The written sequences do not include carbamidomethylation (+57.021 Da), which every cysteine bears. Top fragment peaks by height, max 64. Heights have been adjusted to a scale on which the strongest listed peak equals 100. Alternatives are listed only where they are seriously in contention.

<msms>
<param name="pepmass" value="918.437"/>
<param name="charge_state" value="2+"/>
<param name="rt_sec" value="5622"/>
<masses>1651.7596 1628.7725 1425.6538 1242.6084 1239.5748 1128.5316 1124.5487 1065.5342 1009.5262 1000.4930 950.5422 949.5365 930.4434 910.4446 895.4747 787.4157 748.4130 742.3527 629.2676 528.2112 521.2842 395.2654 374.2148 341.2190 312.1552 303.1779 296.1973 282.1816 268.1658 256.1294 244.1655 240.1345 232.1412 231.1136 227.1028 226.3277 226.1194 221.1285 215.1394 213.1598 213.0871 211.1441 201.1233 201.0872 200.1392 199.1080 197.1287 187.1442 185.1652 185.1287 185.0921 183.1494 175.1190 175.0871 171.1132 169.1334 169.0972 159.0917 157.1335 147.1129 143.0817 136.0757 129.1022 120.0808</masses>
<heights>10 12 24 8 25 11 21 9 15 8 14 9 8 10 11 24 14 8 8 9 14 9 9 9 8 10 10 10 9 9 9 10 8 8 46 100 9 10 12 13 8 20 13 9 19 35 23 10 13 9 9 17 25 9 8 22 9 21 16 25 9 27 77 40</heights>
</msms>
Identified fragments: 175.1190 = y1+, 232.1412 = y2+, 303.1779 = y3+, 374.2148 = y4+, 521.2842 = y5+, 748.4130 = y7+, 895.4747 = y8+, 1009.5262 = y9+, 1124.5487 = y10+, 1239.5748 = y11+, 1425.6538 = y12+, 1651.7596 = y14+, 185.1287 = b2+, 282.1816 = b3+, 157.1335 = a2+, 528.2112 = internal-PEWD, 120.0808 = Imm-F, 159.0917 = Imm-W
Leading candidate: ALPEWDDNFNIFAAGR, 0.99
PTMs: none
Molecular formula: C84H118N22O25
Calculated mass: 1834.8638 Da
Share of listed intensity explained: 28%
Bonds covered: 13 of 15
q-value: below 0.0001
Taxon: Rattus norvegicus
Precursor neutral mass: 1834.859 Da
Order taken from the database: A1-L2, N10-I11
Further peaks fit a co-eluting peptide: AYHEQLSVAEITNACFEPANQMVK (3+), giving 147.1129 = y1+, 629.2676 = b5+, 742.3527 = b6+, 787.4157 = y7+, 1128.5316 = b10+

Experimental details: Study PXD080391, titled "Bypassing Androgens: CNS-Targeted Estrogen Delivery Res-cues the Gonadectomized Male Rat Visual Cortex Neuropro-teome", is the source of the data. Biological source: Rattus norvegicus. The sample: strain: Brown Norway; material: visual cortex; treatment: orchiectomy. The protease used was trypsin. Data acquired on Orbitrap Exploris 480.